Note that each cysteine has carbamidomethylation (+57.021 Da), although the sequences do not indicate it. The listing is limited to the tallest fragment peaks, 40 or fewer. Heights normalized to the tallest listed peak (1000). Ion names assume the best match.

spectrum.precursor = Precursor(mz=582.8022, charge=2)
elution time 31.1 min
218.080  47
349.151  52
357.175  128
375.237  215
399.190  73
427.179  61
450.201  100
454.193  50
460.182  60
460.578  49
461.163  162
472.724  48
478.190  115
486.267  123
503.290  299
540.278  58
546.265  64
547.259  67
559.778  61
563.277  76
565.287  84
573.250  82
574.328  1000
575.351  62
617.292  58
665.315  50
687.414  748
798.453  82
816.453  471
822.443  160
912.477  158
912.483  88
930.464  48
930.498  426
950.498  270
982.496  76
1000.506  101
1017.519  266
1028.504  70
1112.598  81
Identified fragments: 349.151 b3 | 357.175 int(NEL) | 375.237 y3 | 460.182 b4-H2O | 461.163 b4-NH3 | 478.190 b4 | 486.267 y4-NH3 | 503.290 y4 | 574.328 y5 | 687.414 y6 | 798.453 y7-H2O | 816.453 y7 | 912.483 y8-H2O | 930.498 y8 | 1000.506 y9-NH3 | 1017.519 y9
Best match: FSNELAQLSR [0.99]
PTMs: none; Molecular formula: C50H81N15O17; Calculated mass: 1163.5935 Da; Precursor mass error: -3.1 ppm; Cleavages seen: 7 of 9; From protein: Uncharacterized protein (CCNA_01722, A0A0H3C833); Position in protein: 73-82; Protein's organism: Caulobacter vibrioides; Measured neutral mass: 1163.590 Da; Residues the ladder does not order: L8-R10

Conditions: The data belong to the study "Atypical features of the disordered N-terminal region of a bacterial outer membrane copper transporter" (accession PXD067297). Organism(s): Caulobacter vibrioides NA1000. Protease used: trypsin. Analysis was carried out on timsTOF Pro.